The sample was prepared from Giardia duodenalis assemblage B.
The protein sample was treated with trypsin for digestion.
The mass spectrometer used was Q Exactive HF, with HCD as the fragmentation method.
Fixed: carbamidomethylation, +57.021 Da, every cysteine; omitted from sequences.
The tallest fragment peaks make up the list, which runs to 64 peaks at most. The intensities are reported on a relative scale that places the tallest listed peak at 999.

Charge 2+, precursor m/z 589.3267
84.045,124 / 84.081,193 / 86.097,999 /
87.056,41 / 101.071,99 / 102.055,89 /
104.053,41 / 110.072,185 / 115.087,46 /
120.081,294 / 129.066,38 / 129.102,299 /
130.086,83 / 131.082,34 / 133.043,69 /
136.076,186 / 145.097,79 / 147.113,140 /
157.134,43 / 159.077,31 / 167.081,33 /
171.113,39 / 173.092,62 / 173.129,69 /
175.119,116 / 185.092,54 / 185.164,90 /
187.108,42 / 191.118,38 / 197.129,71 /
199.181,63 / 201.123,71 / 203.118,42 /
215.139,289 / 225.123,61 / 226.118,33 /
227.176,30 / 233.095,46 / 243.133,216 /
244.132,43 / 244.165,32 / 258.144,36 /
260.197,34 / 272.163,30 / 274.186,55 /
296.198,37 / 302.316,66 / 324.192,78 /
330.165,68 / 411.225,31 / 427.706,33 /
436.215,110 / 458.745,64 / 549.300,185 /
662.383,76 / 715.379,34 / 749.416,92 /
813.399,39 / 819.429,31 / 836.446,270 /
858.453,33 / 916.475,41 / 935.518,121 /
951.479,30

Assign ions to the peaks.
84.045 [imm. E-H2O], 86.097 [imm. L/I], 102.055 [a1], 173.129 [int(SI-CO)], 175.119 [y1], 187.108 [int(VS)], 199.181 [int(IL-CO)], 201.123 [int(SI)], 215.139 [a2], 225.123 [b2-H2O], 227.176 [int(IL)], 243.133 [b2], 324.192 [b3-H2O], 411.225 [b4-H2O], 436.215 [y4], 549.300 [y5], 662.383 [y6], 749.416 [y7], 836.446 [y8], 935.518 [y9]

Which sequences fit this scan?
1. ELVSSILSSSR [firm, 99%]

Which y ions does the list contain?
y1, y4, y5, y6, y7, y8 and y9.

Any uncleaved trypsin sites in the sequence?
Zero.

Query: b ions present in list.
b2.

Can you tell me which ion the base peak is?
m/z 86.097, ion imm. L/I, the immonium ion of leucine or isoleucine.